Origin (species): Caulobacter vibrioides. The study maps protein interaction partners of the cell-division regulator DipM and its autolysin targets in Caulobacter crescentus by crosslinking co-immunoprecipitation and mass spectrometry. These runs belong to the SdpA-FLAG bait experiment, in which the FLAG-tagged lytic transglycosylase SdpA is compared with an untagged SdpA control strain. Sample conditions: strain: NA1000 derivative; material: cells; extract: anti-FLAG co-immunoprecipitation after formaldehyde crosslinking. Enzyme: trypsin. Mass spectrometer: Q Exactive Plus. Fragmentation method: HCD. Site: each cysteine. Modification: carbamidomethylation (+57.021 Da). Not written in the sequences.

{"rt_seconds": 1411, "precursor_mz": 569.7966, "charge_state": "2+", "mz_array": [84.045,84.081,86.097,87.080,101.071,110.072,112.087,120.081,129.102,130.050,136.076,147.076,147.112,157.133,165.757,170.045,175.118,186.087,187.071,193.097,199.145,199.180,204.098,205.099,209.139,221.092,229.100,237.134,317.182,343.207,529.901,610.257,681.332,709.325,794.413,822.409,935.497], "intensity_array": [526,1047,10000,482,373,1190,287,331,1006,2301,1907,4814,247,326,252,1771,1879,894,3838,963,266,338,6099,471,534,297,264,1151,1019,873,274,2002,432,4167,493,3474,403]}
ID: HVGGSGDVIIGQ
Probability correct: 0.99
Calculated monoisotopic mass: 1137.5778 Da | Explained intensity: 78% | Protein match: Putative auto-transporter adhesin head GIN domain-containing protein (CCNA_01303, A0A0H3C707) | Taxon: Caulobacter vibrioides | Residues whose order the peaks leave open: H1-V2, G3-D7
Peak assignments:
147.076,y1 +Q
204.098,y2 +G
317.182,y3 +I
237.134,b2 +HV
610.257,b7
709.325,b8 +V
822.409,b9 +I
935.497,b10 +I
130.050,y1-NH3
186.087,y2-H2O
187.071,y2-NH3
209.139,a2
681.332,a8
794.413,a9
84.045,imm(Q-NH3)
86.097,imm(L/I)
101.071,imm(Q)
110.072,imm(H)
205.099,y2 13C